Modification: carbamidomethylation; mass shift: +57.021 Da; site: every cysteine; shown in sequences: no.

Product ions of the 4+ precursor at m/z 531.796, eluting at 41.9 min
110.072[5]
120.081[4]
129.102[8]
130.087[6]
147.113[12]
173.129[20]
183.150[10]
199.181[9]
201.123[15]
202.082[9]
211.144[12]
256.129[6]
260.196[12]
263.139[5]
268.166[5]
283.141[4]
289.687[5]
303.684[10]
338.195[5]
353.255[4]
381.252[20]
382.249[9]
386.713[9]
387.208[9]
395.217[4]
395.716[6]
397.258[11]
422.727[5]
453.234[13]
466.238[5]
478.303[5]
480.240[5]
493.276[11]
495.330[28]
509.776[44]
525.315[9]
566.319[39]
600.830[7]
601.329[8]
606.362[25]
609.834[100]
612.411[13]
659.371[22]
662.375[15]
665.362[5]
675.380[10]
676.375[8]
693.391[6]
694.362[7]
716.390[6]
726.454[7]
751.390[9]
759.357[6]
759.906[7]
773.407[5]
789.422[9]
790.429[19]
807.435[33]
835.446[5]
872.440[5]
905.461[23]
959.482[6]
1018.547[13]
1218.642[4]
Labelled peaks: imm(H) = 110.072, y1-H2O = 129.102, y1-NH3 = 130.087, y1 = 147.113, int. SL-CO = 173.129, a2 = 183.150, int. SL = 201.123, int. SN = 202.082, b2 = 211.144, y2 = 260.196, int. PLG = 268.166, int. GPQ = 283.141, a4 = 353.255, b4 = 381.252, y6-NH3++ = 387.208, y6++ = 395.716, y3 = 397.258, y7++ = 453.234, b5 = 478.303, int. PLGPQ = 493.276, y8++ = 509.776, y4 = 525.315, y9++ = 566.319, y10-H2O++ = 600.830, y10-H2O++ isotope = 601.329, b6 = 606.362, y10++ = 609.834, y11++ = 659.371, y5 = 662.375, b7-H2O = 675.380, b7 = 693.391, y12++ = 716.390, y13-NH3++ = 751.390, y13++ = 759.906, y6-NH3 = 773.407, b8-H2O = 789.422, y6 = 790.429, b8 = 807.435, y7 = 905.461, y8 = 1018.547
Peptide: IPLGPQSNVSLLDQHQHLK 0.95
Calculated monoisotopic mass: 2123.1487 Da
Explained intensity: 78%
Protein match: Probable ATP-dependent RNA helicase DDX41 (DDX41, Q9UJV9)
Residues: 77-95
Taxon: Homo sapiens
Residues the ladder does not order: I1-P2, L3-G4

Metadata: Biological source: Homo sapiens. MS/MS fragmentation: HCD.